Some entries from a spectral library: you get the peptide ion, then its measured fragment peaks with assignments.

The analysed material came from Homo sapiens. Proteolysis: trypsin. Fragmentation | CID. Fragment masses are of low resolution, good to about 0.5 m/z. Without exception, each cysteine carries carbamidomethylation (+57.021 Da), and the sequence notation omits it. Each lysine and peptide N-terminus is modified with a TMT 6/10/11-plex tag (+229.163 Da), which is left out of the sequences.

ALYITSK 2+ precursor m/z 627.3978
229.48[3]
230.19[31]
273.22[20] <a1+>
300.41[4]
301.26[56] <b1+>
302.33[6]
376.32[18] <y1+>
386.35[12] <a2+>
414.32[70] <b2+>
415.34[11] <b2+ isotope>
463.32[38] <y2+>
464.32[5] <y2+ isotope>
548.62[6]
549.43[18] <a3+>
550.49[7]
553.13[15]
564.33[91] <y3+>
565.38[19] <y3+ isotope>
577.33[90] <b3+>
578.33[21] <b3+ isotope>
592.81[4]
595.84[3]
600.50[4]
604.42[4]
605.98[96]
606.75[43]
609.48[7]
612.63[8]
618.48[33] <prec-H2O++>
659.60[3]
662.45[7] <a4+>
677.43[89] <y4+>
678.36[24] <y4+ isotope>
690.44[56] <b4+>
691.45[15] <b4+ isotope>
736.74[5]
738.06[3]
747.56[7]
758.99[4]
783.82[4]
791.47[25] <b5+>
792.45[7] <b5+ isotope>
796.46[4]
840.48[100] <y5+>
841.45[31] <y5+ isotope>
860.44[6] <b6-H2O+>
878.60[6] <b6+>
896.48[8]
897.58[4]
953.55[63] <y6+>
954.54[20] <y6+ isotope>
1024.56[31]
1025.60[10]
1078.67[4]
1079.62[3]
1080.68[4]
1081.68[4]
1095.62[19]
1096.64[72]
1097.63[42]
1098.62[39]
1099.64[41]
1100.55[13]
1101.34[3]
Confidence: 99%

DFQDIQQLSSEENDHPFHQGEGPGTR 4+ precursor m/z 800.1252
424.86[12]
489.42[5]
552.97[23]
553.83[6]
592.10[7]
609.59[27]
610.37[7]
620.33[8] <b3+>
621.36[6]
644.23[6]
653.06[7]
660.64[9]
661.45[9]
688.32[10]
699.22[5]
735.42[43] <b4+>
736.32[35]
737.36[9]
741.90[7]
768.70[5]
773.37[5]
775.62[8]
778.43[19]
779.13[17]
782.44[9]
784.36[8]
785.03[8]
787.26[5]
791.61[13]
839.55[8] <y15++>
840.42[6]
842.63[7]
848.41[33] <b5+>
849.40[19] <b5+ isotope>
850.39[6]
893.51[5]
903.68[7]
904.59[19]
917.07[20]
917.93[12]
947.67[38] <y17++>
948.49[17]
976.50[10] <b6+>
977.51[8]
982.12[9]
983.03[9]
991.19[100] <y18++>
992.01[67]
992.90[9]
1008.72[5]
1044.64[5]
1047.66[34] <y19++>
1048.54[31]
1094.21[6]
1103.12[18]
1103.80[11]
1104.50[13] <b7+>
1105.54[8] <b7+ isotope>
1111.74[21] <y20++>
1112.56[15]
1158.66[9]
1167.28[6]
1168.10[8]
1176.60[9]
Confidence: 98%

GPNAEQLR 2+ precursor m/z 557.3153
175.13[25] <y1+>
230.19[24]
259.22[9] <a1+>
271.15[10] <y2-NH3+>
287.27[14] <b1+>
349.59[11]
382.45[15]
398.25[15] <y3-H2O+>
416.29[55] <y3+>
417.30[13] <y3+ isotope>
440.25[9]
442.20[10]
457.35[20]
479.04[38]
480.00[10]
498.32[27] <b3+>
499.26[10] <b3+ isotope>
508.74[15]
512.48[11]
514.48[11]
524.22[11]
525.46[38]
527.37[12]
529.32[10]
532.99[10]
535.51[17]
536.45[27]
537.52[21]
539.29[47]
540.27[21]
541.33[35]
542.34[15]
545.53[10]
546.45[13]
548.11[39] <prec-H2O++>
548.90[75]
549.73[16]
551.37[11] <b4-H2O+>
552.00[11]
569.34[25] <b4+>
570.30[13]
572.27[12]
616.41[11] <y5+>
634.33[9]
658.47[28]
670.40[19] <a5+>
681.18[9]
698.32[100] <b5+>
699.30[34] <b5+ isotope>
713.36[31]
826.46[80] <b6+>
827.45[61] <y7+>
828.40[16] <y7+ isotope>
884.47[30]
885.41[17]
911.46[11]
939.46[56] <b7+>
940.52[27] <b7+ isotope>
955.54[34]
956.49[68]
957.43[78]
958.47[60]
959.45[42]
960.40[16]
Confidence: 99%